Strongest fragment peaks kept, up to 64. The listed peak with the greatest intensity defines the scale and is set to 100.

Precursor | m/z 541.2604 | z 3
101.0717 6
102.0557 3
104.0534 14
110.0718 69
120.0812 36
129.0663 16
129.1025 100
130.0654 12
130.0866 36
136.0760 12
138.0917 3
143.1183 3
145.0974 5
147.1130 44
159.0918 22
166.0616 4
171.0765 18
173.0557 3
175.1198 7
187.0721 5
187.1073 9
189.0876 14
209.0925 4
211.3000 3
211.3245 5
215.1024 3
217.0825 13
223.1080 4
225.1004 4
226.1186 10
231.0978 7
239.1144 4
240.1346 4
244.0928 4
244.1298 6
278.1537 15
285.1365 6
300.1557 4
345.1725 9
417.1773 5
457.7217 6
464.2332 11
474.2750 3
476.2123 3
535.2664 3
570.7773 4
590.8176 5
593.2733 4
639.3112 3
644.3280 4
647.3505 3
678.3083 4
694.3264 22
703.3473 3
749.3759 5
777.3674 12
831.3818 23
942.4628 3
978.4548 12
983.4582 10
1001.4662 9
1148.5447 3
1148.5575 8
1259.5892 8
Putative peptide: TDKEGIFHTEWMK
Posterior probability: 99%
Modifications: none
Formula: C73H108N18O22S
Intensity explained: 72%
Bonds covered: 10 of 12
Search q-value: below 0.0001
From protein: 6-phosphogluconate dehydrogenase, NADP(+)-dependent, decarboxylating (gndA, P80859)
Location: 457-469
Protein's organism: Bacillus subtilis
Measured neutral mass: 1620.759 Da
Marked peaks: y1-H2O 129.10, imm H 110.07, y1 147.11, y1-NH3 130.09, imm F 120.08, y6 831.38, y5 694.33, imm W 159.09, y2 278.15, a2 189.09, imm M 104.05, b2 217.08, y7 978.45, y3 464.23, b3 345.17, y9 1148.56, y10-H2O 1259.59, internal TE 231.10, internal DK 244.13, internal FH 285.14, internal TEW 417.18, internal EG 187.07, b6 644.33, internal EGI 300.16, y4 593.27, internal HT 239.11, b10-H2O 2+ 570.78, y10 2+ 639.31, p-H2O 3+ 535.27, y11 2+ 703.35, imm E 102.06

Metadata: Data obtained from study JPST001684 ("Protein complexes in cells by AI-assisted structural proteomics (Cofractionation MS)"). Origin (species): Bacillus subtilis subsp. subtilis str. 168. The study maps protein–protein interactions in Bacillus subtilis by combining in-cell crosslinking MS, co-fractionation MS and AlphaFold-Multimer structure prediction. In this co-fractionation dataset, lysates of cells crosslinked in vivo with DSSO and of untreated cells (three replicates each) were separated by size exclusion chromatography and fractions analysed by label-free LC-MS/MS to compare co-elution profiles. Digest: trypsin. Which instrument? Q Exactive.